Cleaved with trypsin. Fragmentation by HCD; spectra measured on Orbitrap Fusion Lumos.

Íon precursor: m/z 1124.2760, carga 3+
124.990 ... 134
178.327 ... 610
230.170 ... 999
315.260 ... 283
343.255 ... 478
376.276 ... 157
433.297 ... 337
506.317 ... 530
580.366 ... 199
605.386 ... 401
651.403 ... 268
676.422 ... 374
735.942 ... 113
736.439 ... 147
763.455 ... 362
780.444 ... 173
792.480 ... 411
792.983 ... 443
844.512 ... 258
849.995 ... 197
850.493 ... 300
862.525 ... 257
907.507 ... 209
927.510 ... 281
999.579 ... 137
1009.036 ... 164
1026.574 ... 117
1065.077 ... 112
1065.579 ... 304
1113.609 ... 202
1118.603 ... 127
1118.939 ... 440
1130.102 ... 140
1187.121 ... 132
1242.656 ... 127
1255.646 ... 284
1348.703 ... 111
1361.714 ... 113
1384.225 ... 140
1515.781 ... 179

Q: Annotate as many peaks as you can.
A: whole tag 230.170, a1 315.260, b1 343.255, y1 376.276, y2 433.297, b2 506.317, y3 580.366, b3 605.386, y4 651.403, b4 676.422, y9²⁺ 735.942, y9²⁺ iso1 736.439, b5 763.455, y5 780.444, y10²⁺ 792.480, y10²⁺ iso1 792.983, b6-H2O 844.512, y11²⁺ 849.995, y11²⁺ iso1 850.493, b6 862.525, y12²⁺ 907.507, y6 927.510, b7 999.579, y7 1026.574, y15²⁺ 1065.077, y8 1113.609, p-NH3³⁺ 1118.603, p-NH3³⁺ iso1 1118.939, b9 1242.656

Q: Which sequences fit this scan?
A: (+229.16)-IYVASVHQDLSDDDIK(+229.16)SVFEAFGK(+229.16) (99%)